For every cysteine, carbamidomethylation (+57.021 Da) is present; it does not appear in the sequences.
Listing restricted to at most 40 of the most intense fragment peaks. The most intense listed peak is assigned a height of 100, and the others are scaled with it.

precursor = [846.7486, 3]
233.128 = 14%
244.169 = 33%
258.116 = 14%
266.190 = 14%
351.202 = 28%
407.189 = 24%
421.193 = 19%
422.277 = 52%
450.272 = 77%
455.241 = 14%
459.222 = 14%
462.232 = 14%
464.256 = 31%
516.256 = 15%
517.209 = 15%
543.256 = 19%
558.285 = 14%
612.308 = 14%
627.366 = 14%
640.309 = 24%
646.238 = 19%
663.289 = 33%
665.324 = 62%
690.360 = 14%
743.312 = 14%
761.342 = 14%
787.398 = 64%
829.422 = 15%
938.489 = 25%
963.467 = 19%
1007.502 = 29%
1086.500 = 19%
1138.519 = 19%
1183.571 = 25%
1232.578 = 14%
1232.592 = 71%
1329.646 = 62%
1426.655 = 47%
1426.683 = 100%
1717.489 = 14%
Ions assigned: 244.17 is y2 | 351.20 is int PPVG | 450.27 is int PPVGV | 464.26 is y4 | 517.21 is b4-18 | 543.26 is int PPQGY | 640.31 is int PPPQGY | 646.24 is b5-17 | 665.32 is y12^2+ | 743.31 is b6-17 | 787.40 is y7 | 938.49 is y18^2+ | 1007.50 is y9 | 1232.59 is y11 | 1329.65 is y12 | 1426.68 is y13
Possible identities:
1. [+42.0106]-SQYNQPPVGVPPPQGYPPEGYPK [highly likely, 90%]
Modifications: acetylation on the N-terminus
Chemical formula: C118H168N28O35
Monoisotopic mass: 2537.2227 Da
Intensity explained: 59%
Backbone bonds with an ion: 8 of 22
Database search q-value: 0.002
Protein match: Cysteine-rich and transmembrane domain-containing protein WIH2 (WIH2, Q8S8M0)
Residues whose order the peaks leave open: S1-Q5, P6-V10, P13-Q14, G15-Y16, P17-E19, G20-Y21, P22-K23

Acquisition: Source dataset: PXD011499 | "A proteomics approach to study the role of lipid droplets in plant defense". Source species: Arabidopsis thaliana. The sample: material: leaf lipid droplets. Proteolysis: trypsin. Spectra from TripleTOF 5600.